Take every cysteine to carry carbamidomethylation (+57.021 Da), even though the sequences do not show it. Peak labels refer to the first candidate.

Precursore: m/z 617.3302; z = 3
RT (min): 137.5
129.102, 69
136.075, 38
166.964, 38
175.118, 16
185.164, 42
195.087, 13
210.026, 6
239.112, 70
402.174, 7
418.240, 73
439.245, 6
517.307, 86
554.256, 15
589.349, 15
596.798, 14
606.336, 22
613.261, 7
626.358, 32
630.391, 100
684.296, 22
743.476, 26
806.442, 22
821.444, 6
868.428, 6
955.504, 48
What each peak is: 136.075 -> Imm-Y; 175.118 -> y1; 239.112 -> b2; 402.174 -> b3; 418.240 -> y4; 517.307 -> y5; 554.256 -> b9++; 630.391 -> y6; 743.476 -> y7; 806.442 -> y14++
Candidates, best first:
- THYYDKADLILVGVSR	strong, 90%
Elemental formula: C84H132N22O25
Calculated mass: 1848.9734 Da
Mass error: -2.5 ppm
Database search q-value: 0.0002
Protein: Putative phosphoenolpyruvate synthase regulatory protein (PP_2081, Q88L54)
Organism: Pseudomonas putida
Order not fixed by the main ion series: T1-H2, Y4-L9, G13-S15

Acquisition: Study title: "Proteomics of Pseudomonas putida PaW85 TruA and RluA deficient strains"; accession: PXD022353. Biological source: Pseudomonas putida KT2440. Sample conditions: strain: PaW85 (KT2440 isogenic); material: whole cells; genotype: wild type; medium: M9 glucose + casamino acids; time: mid-log phase. Protein digestion was performed with trypsin. MS instrument: LTQ Orbitrap XL.